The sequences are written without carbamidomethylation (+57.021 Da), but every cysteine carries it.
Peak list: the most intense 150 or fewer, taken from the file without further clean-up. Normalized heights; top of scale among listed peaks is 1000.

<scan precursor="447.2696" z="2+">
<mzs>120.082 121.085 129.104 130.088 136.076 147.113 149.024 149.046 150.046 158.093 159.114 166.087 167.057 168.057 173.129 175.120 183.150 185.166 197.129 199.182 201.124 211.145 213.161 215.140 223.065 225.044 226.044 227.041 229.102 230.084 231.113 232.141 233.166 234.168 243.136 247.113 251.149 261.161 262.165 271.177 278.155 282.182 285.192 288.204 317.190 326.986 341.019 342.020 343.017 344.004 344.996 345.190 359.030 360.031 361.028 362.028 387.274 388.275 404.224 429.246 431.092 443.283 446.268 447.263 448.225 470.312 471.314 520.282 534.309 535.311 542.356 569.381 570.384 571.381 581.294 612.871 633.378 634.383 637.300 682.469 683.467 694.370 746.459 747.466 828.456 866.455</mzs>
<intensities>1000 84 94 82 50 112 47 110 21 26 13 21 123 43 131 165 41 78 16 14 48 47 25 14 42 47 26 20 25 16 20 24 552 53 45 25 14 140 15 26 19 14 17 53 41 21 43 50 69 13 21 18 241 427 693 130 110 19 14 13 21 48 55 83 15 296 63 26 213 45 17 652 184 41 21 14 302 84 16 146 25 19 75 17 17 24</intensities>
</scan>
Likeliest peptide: FLVM[Oxidation]VIR
ID confidence: 99%
Could also be: -
Formula: C42H72N10O9S | Share of listed intensity explained: 55% | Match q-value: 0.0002 | Neutral mass: 892.525 Da | Residues whose order the peaks leave open: none
Identified fragments: imm(F) (120.082); imm(F) iso1 (121.085); y1-NH3 (158.093); y1 (175.120); a2 (233.166); a2 iso1 (234.168); b2 (261.161); b2 iso1 (262.165); y2-NH3 (271.177); y5-CH4SO++ (285.192); y2 (288.204); y5++ (317.190); y3 (387.274); y3 iso1 (388.275); y4-CH4SO (470.312); y4-CH4SO iso1 (471.314); y4 (534.309); y4 iso1 (535.311); y5-CH4SO (569.381); y5-CH4SO iso1 (570.384); y5 (633.378); y5 iso1 (634.383); y6-CH4SO (682.469); y6-CH4SO iso1 (683.467); y6 (746.459); y6 iso1 (747.466)

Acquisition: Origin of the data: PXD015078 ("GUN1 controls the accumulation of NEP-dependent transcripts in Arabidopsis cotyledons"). The specimen is from Arabidopsis thaliana. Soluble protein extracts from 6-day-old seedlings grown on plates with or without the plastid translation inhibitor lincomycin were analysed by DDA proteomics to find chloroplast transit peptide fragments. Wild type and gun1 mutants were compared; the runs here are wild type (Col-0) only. Recorded for this sample: strain: Col-0; genotype: wild type; material: seedlings (cotyledons); treatment: lincomycin; time: 6 days after sowing; extract: soluble protein fraction. Protein digestion was performed with trypsin. Instrument used: Q Exactive.